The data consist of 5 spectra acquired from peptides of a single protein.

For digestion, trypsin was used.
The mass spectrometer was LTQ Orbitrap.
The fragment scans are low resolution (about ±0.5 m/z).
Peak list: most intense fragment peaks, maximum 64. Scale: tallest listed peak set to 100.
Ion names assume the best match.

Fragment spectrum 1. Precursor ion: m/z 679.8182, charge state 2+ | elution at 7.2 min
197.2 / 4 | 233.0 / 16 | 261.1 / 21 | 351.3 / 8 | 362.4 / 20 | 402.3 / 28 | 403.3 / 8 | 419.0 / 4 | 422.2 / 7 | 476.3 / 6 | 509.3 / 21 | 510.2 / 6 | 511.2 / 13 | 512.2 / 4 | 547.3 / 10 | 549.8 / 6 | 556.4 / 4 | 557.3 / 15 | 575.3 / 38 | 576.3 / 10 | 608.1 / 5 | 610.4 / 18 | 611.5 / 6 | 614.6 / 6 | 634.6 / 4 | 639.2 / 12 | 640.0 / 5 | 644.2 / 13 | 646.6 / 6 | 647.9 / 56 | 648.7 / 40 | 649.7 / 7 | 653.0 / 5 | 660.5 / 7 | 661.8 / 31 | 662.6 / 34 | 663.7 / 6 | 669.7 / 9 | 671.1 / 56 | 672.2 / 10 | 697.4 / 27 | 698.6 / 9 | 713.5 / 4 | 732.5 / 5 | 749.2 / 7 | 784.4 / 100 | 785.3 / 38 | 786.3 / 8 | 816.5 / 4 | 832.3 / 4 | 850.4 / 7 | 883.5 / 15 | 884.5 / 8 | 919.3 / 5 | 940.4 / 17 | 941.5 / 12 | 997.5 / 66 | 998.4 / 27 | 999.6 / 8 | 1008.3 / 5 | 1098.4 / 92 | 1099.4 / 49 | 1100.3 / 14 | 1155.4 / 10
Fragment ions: 351.3 is y3+ | 422.2 is y4+ | 509.3 is y5+ | 610.4 is y6+ | 697.4 is y7+ | 784.4 is y8+ | 883.5 is y9+ | 940.4 is y10+ | 997.5 is y11+ | 1098.4 is y12+ | 549.8 is y12++ | 261.1 is b2+ | 362.4 is b3+ | 476.3 is b5+ | 575.3 is b6+ | 749.2 is b8+ | 850.4 is b9+ | 1008.3 is b11+ | 1155.4 is b12+ | 557.3 is b6-H2O+ | 644.2 is b7-H2O+ | 832.3 is b9-H2O+ | 919.3 is b10-H2O+ | 233.0 is a2+ | 547.3 is a6+ | 671.1 is p-H2O++ | 510.2 is y5+ isotope | 576.3 is b6+ isotope | 611.5 is y6+ isotope | 698.6 is y7+ isotope | 785.3 is y8+ isotope | 884.5 is y9+ isotope | 941.5 is y10+ isotope | 998.4 is y11+ isotope | 1099.4 is y12+ isotope
Top hit: M(+15.99)ITGGVSSTSAM(+15.99)GK (near certain, 99%)

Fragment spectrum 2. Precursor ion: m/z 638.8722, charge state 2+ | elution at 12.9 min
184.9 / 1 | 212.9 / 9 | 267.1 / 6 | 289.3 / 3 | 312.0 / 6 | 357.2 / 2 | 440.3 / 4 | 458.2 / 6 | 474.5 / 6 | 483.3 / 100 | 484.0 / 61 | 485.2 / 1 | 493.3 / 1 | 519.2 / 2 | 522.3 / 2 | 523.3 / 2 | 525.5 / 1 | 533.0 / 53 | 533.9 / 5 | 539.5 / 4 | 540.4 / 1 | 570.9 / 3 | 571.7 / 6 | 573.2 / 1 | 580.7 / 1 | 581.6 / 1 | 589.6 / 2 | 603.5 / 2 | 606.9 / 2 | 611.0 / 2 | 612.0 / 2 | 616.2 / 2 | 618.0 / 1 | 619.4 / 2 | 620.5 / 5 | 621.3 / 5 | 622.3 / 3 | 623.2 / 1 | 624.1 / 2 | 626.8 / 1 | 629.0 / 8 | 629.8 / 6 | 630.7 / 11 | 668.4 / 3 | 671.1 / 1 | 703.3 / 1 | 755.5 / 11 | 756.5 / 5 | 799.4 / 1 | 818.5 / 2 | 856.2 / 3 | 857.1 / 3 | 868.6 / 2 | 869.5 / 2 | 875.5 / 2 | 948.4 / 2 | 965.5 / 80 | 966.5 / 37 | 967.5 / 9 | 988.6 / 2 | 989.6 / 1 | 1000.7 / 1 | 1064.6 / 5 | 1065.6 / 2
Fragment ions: 289.3 is y2+ | 539.5 is y4+ | 668.4 is y5+ | 755.5 is y6+ | 868.6 is y7+ | 965.5 is y8+ | 483.3 is y8++ | 1064.6 is y9+ | 533.0 is y9++ | 212.9 is b2+ | 988.6 is b9+ | 540.4 is y4+ isotope | 756.5 is y6+ isotope | 966.5 is y8+ isotope | 989.6 is b9+ isotope | 1065.6 is y9+ isotope
Top hit: VLVPISEHINR (near certain, 99%)

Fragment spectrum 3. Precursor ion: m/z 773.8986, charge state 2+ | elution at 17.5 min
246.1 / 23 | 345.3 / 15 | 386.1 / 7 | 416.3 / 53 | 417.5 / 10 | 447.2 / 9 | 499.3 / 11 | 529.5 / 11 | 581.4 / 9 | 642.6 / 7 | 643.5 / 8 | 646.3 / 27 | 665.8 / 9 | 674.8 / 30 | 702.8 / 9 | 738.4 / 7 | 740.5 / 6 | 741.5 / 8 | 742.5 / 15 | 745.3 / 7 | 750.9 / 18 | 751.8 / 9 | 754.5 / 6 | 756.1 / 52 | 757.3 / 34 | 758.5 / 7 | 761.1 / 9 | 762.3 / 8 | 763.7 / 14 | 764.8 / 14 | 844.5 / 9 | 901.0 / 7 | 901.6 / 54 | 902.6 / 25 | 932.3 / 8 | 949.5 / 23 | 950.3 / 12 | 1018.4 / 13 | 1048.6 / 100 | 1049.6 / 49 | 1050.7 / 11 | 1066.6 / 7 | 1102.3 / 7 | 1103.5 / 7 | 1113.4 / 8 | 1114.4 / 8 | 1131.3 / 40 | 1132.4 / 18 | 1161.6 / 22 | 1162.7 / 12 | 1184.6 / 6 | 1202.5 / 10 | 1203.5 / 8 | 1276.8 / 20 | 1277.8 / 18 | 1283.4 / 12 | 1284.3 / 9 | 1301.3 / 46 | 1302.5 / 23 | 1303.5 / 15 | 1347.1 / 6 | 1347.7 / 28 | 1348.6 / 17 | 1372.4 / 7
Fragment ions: 246.1 is y2+ | 345.3 is y3+ | 416.3 is y4+ | 529.5 is y5+ | 642.6 is y6+ | 844.5 is y8+ | 901.6 is y9+ | 1048.6 is y10+ | 1161.6 is y11+ | 581.4 is y11++ | 1276.8 is y12+ | 1347.7 is y13+ | 674.8 is y13++ | 738.4 is y14++ | 386.1 is b4+ | 499.3 is b5+ | 646.3 is b6+ | 1018.4 is b10+ | 1131.3 is b11+ | 1202.5 is b12+ | 1301.3 is b13+ | 1372.4 is b14+ | 740.5 is y7-NH3+ | 1113.4 is b11-H2O+ | 1114.4 is b11-NH3+ | 1184.6 is b12-H2O+ | 1103.5 is a11+ | 417.5 is y4+ isotope | 902.6 is y9+ isotope | 1049.6 is y10+ isotope | 1132.4 is b11+ isotope | 1162.7 is y11+ isotope | 1203.5 is b12+ isotope | 1277.8 is y12+ isotope | 1302.5 is b13+ isotope | 1348.6 is y13+ isotope
Top hit: AQADIM(+15.99)GSDLIAVAR (near certain, 99%)

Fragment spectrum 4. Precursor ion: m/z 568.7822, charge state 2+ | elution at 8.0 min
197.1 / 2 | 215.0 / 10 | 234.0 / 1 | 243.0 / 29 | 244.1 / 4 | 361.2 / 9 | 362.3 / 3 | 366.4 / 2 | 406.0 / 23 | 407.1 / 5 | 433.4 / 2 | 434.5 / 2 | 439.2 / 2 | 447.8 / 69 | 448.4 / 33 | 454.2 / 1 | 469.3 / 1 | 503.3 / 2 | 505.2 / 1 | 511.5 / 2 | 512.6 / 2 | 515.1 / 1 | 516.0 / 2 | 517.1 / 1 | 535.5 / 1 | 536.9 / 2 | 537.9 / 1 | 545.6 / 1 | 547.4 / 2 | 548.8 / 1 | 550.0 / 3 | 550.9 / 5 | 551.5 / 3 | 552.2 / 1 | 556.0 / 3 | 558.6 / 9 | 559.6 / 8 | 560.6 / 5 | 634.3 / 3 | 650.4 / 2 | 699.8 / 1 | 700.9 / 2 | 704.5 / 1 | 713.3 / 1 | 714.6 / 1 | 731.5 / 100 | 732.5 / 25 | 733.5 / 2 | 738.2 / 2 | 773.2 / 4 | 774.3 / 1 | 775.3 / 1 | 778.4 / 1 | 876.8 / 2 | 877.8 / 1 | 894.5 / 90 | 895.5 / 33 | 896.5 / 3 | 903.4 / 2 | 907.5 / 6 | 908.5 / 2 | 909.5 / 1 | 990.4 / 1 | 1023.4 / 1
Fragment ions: 634.3 is y6+ | 731.5 is y7+ | 366.4 is y7++ | 894.5 is y8+ | 447.8 is y8++ | 243.0 is b2+ | 406.0 is b3+ | 503.3 is b4+ | 215.0 is a2+ | 407.1 is b3+ isotope | 732.5 is y7+ isotope | 895.5 is y8+ isotope
Top hit: IEYPSNAQSK (near certain, 99%)

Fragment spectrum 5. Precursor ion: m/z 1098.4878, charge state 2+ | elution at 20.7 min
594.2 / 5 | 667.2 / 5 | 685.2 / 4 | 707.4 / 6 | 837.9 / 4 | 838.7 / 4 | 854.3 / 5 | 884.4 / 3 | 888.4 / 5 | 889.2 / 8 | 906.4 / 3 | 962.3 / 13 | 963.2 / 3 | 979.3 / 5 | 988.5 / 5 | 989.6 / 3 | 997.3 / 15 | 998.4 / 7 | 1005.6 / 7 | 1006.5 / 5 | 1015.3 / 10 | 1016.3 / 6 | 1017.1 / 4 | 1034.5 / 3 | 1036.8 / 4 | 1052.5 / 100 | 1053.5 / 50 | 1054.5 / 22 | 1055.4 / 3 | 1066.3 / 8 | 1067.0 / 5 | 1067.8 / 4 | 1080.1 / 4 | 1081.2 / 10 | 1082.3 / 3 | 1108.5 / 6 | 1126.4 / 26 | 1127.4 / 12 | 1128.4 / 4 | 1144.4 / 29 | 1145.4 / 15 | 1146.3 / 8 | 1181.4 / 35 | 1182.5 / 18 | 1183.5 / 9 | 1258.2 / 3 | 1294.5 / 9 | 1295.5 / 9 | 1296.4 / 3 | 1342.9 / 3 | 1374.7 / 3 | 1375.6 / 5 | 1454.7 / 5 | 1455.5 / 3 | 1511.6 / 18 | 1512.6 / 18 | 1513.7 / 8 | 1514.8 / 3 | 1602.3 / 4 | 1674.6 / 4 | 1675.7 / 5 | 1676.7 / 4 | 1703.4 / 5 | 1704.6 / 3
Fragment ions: 594.2 is y5+ | 707.4 is y6+ | 854.3 is y7+ | 1052.5 is y9+ | 1181.4 is y10+ | 1294.5 is y11+ | 1454.7 is y12+ | 1511.6 is y13+ | 1674.6 is y14+ | 837.9 is y14++ | 888.4 is y15++ | 962.3 is y16++ | 685.2 is b6+ | 1015.3 is b9+ | 1144.4 is b10+ | 667.2 is b6-H2O+ | 997.3 is b9-H2O+ | 1126.4 is b10-H2O+ | 1675.7 is a15+ | 998.4 is b9-H2O+ isotope | 1016.3 is b9+ isotope | 1053.5 is y9+ isotope | 1127.4 is b10-H2O+ isotope | 1145.4 is b10+ isotope | 1182.5 is y10+ isotope | 1295.5 is y11+ isotope | 1512.6 is y13+ isotope
Top hit: DASFTYGC(+57.02)LEPTM(+15.99)LTQM(+15.99)AK (near certain, 99%)

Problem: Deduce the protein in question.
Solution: Isocitrate lyase (LEL_04685, A0A162K4J3, Akanthomyces lecanii).

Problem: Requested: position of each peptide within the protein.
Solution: IEYPSNAQSK (57-66), DASFTYGCLEPTMLTQMAK (80-98), VLVPISEHINR (222-232), AQADIMGSDLIAVAR (238-252), MITGGVSSTSAMGK (525-538).

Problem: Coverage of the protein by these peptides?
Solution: 69 of 546 residues; coverage 13%.